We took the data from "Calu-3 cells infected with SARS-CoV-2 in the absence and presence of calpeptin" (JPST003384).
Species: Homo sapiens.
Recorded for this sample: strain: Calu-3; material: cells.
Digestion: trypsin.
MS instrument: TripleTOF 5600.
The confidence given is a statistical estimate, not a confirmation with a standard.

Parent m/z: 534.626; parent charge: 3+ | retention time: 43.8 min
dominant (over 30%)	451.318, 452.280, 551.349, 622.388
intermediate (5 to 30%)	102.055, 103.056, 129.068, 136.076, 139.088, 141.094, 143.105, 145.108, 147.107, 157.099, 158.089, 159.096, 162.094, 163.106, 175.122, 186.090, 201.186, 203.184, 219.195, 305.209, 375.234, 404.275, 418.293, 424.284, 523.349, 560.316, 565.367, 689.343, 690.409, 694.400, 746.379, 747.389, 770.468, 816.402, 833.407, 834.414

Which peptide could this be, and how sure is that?
(itraq8)-FVAFSGEGQSLR (0.99)

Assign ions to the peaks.
175.122 -> y1 | 375.234 -> y3 | 560.316 -> y5 | 746.379 -> y7 | 833.407 -> y8 | 452.280 -> b1 | 551.349 -> b2 | 622.388 -> b3 | 424.284 -> a1 | 523.349 -> a2 | 102.055 -> imm. E

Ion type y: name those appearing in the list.
y1, y3, y5, y7 and y8.

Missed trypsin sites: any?
Zero.